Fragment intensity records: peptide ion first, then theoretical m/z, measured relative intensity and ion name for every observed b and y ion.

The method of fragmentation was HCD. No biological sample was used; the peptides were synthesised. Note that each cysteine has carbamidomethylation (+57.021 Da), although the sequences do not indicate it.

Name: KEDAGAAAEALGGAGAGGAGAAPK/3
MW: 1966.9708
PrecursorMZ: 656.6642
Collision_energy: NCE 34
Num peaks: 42
147.113 90 y1
244.166 769 y2
258.145 20 b2
315.203 270 y3
322.156 40 b7^2+
350.193 20 y9^2+
357.674 90 b8^2+
373.172 20 b3
378.704 20 y10^2+
386.240 50 y4
414.222 40 y11^2+
422.196 250 b9^2+
442.733 20 y12^2+
443.261 220 y5
444.209 40 b4
457.714 230 b10^2+
514.298 70 y6
527.786 10 y14^2+
542.767 90 b12^2+
571.320 240 y7
606.796 30 b14^2+
628.341 989 y8
635.307 30 b15^2+
643.305 340 b7
670.826 20 b16^2+
699.378 300 y9
714.342 350 b8
727.847 20 b18^2+
756.400 989 y10
827.437 160 y11
843.384 639 b9
884.458 300 y12
911.440 20 b23^2+
914.421 999 b10
941.480 679 y13
1027.505 150 b11
1054.564 60 y14
1084.527 60 b12
1125.601 20 y15
1141.548 100 b13
1212.585 30 b14
1269.607 30 b15

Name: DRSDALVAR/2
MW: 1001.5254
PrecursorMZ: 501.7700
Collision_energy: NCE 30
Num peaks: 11
175.119 200 y1
272.135 30 b2
345.224 30 y3
444.257 999 y8^2+
474.194 150 b4
529.346 160 y5
644.373 40 y6
658.315 90 b6
731.405 130 y7
757.384 110 b7
828.421 130 b8

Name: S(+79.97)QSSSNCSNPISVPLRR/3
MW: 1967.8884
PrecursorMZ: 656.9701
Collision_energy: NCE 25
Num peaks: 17
175.119 20 y1
271.182 40 y4^2+
296.064 170 b2
320.716 20 y5^2+
364.232 30 y6^2+
383.096 70 b3
420.774 10 y7^2+
469.301 70 y8^2+
526.322 20 y9^2+
541.357 30 y4
569.838 110 y10^2+
649.854 160 y11^2+
706.875 240 y12^2+
727.457 20 y6
750.391 480 y13^2+
793.907 829 y14^2+
837.423 999 y15^2+

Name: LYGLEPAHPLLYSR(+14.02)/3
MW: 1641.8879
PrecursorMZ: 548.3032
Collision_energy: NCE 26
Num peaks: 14
277.155 100 b2
334.176 60 b3
381.729 20 y6^2+
450.259 40 y7^2+
534.303 300 y9^2+
552.314 10 y4
598.825 70 y10^2+
655.367 60 y11^2+
683.878 999 y12^2+
684.372 539 b12^2+
762.451 150 y6
765.409 250 y13^2+
899.510 20 y7
1067.600 50 y9

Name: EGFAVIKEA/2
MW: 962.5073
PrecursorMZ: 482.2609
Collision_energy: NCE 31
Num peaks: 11
187.071 250 b2
334.140 200 b3
347.193 999 y3
389.229 40 y7^2+
405.177 110 b4
460.277 809 y4
559.345 380 y5
630.382 370 y6
745.424 50 b7
777.451 50 y7
834.472 40 y8